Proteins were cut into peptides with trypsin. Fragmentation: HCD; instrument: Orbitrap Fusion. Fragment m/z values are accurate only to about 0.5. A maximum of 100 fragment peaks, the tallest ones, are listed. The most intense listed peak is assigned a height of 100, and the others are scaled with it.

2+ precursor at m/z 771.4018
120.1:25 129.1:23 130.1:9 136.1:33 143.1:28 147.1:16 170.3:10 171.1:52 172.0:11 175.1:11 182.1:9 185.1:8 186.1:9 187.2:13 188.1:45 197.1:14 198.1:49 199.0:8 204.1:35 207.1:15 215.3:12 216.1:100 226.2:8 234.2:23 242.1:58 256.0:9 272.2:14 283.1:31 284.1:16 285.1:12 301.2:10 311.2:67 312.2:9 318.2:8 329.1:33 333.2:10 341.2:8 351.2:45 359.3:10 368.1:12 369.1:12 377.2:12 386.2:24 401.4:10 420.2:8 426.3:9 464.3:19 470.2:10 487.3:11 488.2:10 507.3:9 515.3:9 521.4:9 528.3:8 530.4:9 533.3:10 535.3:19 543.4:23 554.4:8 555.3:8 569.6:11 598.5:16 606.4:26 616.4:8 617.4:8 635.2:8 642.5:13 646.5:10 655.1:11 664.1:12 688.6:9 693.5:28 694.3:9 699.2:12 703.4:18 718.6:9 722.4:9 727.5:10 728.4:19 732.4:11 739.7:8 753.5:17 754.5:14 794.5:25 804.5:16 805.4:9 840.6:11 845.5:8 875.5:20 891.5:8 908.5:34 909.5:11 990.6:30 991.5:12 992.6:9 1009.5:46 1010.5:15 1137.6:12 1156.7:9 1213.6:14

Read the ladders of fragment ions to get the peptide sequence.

The neutral mass of the precursor (m/z 771.4018, 2+) is 1540.789 Da.

The y series goes from the C-terminus, and its starting value is water plus a proton (19.018):
y1 147.1: +128.1 = K/Q
y2 204.1: +57.0 = G
y3 351.2: +147.1 = F
y4 464.3: +113.1 = L/I
y5 535.3: +71.0 = A
y7 693.5: +158.2 = a gap, perhaps A + S, or G + T
y8 794.5: +101.0 = T
y9 908.5: +114.0 = N
y10 1009.5: +101.0 = T
y11 1156.7: +147.2 = F
y12 1213.6: +56.9 = G
The last y ion falls 328.2 short of MH+, which corresponds to a stretch of undetermined residues

b-ion series, N-terminus onward, starting at 1.007 (a proton):
b2 216.1: +215.1 = a gap, perhaps K/Q + S, or N + T
b3 329.1: +113.0 = L/I
b4 386.2: +57.1 = G
b5 533.3: +147.1 = F

What the steps support is <gap 215.1>LGFTNT<gap 158.2>ALFG(K/Q); they leave the rest open. Any L could be I.

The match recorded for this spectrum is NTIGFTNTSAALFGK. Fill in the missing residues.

The gap of 215.1 is NT, calculated 215.091.
The gap of 158.2 is SA, calculated 158.069.
The whole peptide comes to 1540.789 Da, against 1540.789 measured.

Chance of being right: 0.99
Marked peaks: 216.1 is b2, 311.2 is b3-H2O, 198.1 is b2-H2O, 1009.5 is y10, 351.2 is y3, 188.1 is a2, 204.1 is y2, 908.5 is y9, 329.1 is b3, 693.5 is y7, 606.4 is y6 or a6, 120.1 is imm F, 794.5 is y8, 386.2 is b4, 129.1 is y1-H2O, 464.3 is y4, 535.3 is y5, 147.1 is y1, 1010.5 is y10 13C, 1213.6 is y12, 187.2 is y2-NH3, 664.1 is y13^2, 369.1 is b4-NH3, 368.1 is b4-H2O, 909.5 is y9 13C, 301.2 is a3, 333.2 is y3-H2O, 533.3 is b5, 694.3 is y7 13C, 1156.7 is y11, 186.1 is y2-H2O, 515.3 is b5-H2O, 617.4 is b6-NH3, 616.4 is b6-H2O, 891.5 is y9-NH3